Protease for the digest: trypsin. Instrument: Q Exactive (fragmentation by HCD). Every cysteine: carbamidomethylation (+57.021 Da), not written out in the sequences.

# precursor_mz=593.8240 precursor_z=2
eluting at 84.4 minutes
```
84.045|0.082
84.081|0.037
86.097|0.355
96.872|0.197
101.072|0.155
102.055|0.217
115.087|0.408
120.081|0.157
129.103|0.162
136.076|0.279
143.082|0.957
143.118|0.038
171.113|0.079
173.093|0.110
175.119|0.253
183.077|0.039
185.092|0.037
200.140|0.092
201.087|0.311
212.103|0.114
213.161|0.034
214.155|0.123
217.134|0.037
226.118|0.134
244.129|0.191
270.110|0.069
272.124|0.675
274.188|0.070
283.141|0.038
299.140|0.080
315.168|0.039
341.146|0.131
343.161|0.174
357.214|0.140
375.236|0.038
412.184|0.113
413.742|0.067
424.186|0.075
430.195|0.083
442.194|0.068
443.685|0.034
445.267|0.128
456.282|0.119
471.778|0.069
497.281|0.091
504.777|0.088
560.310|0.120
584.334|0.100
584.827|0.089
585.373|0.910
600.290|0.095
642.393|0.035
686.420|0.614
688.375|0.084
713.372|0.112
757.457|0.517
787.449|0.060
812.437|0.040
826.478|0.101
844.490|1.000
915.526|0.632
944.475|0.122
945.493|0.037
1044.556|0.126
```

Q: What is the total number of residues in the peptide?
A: Number of residues: 12.

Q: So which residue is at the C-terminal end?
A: The residue is arginine (R).

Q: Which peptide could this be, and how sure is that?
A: AAEASATPLTVR [0.99]

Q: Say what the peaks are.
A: immonium E-H2O 84.045; immonium L/I 86.097; immonium E 102.055; a2 115.087; b2 143.082; int(AT) 173.093; y1 175.119; int(AE-H2O) 183.077; int(AE) 201.087; a3 244.129; b3 272.124; y2 274.188; a4 315.168; b4 343.161; y3 375.236; b5-H2O 412.184; y8-H2O^2 413.742; b5 430.195; y5 585.373; y6 686.420; y7 757.457; y8-H2O 826.478; y8 844.490; y9 915.526